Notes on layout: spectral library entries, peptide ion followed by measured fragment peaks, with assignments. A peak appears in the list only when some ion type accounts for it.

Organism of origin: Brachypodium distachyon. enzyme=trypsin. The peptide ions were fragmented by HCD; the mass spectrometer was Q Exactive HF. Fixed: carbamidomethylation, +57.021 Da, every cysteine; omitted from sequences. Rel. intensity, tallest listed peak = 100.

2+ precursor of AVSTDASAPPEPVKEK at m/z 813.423
129.1027(12) y1-H2O
143.1179(22) a2
147.1132(9) y1
171.1129(19) b2
258.1450(10) b3
276.1559(5) y2
286.1029(8) int. STD-H2O
304.1133(8) int. STD
324.1550(5) int. PPE
341.1828(5) b4-H2O
375.1509(7) int. STDA
404.2519(7) y3
456.2059(5) b5-H2O
462.2639(5) y8^2+
474.2180(5) b5
520.2770(5) int. PPEPV
545.2545(5) b6
600.3707(24) y5
614.2786(6) b7-H2O
648.3702(8) int. PPEPVK
685.3119(7) b8-H2O
728.3644(5) y14^2+
826.4689(8) y7
905.5084(5) y8-H2O
923.5198(100) y8
994.5577(17) y9
1081.5955(17) y10
1152.6233(11) y11
1267.6512(9) y12
1455.7212(5) y14
P(correct): 0.99